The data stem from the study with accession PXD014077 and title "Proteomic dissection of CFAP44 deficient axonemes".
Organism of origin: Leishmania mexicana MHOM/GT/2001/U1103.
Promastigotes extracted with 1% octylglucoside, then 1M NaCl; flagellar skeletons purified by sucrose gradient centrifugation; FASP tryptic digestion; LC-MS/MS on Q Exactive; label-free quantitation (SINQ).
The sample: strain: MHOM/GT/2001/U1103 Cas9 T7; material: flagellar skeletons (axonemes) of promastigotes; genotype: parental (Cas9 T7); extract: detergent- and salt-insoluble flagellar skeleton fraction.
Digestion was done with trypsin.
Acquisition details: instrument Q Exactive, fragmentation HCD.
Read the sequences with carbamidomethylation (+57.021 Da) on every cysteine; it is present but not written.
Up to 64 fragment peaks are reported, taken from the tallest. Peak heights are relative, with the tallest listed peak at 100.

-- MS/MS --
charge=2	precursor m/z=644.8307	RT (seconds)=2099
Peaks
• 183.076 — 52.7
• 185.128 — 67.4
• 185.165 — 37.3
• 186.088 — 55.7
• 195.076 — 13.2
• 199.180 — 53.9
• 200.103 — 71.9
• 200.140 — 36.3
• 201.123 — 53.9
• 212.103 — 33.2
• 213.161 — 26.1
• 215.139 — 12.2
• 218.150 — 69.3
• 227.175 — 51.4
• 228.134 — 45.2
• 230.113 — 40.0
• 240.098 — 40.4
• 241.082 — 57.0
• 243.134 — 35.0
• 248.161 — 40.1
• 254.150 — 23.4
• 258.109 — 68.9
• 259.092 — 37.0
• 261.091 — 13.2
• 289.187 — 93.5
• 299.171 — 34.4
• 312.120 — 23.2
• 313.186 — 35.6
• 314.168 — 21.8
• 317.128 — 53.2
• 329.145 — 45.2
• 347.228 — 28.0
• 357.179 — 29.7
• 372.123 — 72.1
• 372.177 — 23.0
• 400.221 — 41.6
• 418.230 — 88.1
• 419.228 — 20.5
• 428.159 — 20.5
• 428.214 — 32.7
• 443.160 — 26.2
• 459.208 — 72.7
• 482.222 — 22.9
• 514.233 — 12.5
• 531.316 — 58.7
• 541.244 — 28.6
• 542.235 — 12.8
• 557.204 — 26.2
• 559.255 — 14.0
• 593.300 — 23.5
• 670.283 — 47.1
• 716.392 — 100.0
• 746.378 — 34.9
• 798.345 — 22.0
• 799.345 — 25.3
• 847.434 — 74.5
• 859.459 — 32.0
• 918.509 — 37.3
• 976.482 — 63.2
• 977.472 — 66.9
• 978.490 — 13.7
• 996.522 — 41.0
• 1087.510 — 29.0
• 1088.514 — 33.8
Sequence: IAQEMANLEAAK, very strong, 99%
PTMs: none
Chemical formula: C54H93N15O19S
Share of listed intensity explained: 41%
Residues whose order the peaks leave open: I1-A2, A6-N7, A11-K12
Annotated peaks: 185.13 b2; 200.14 y2-H2O; 201.12 y2-NH3; 218.15 y2; 289.19 y3; 299.17 int ANL; 313.19 b3; 314.17 int LEA; 317.13 int MAN; 329.15 int AQE; 357.18 int NLE; 400.22 y4-H2O; 418.23 y4; 428.21 int ANLE; 531.32 y5; 716.39 y7; 847.43 y8; 976.48 y9; 1087.51 y10-NH3; 1088.51 y10-NH3 M+1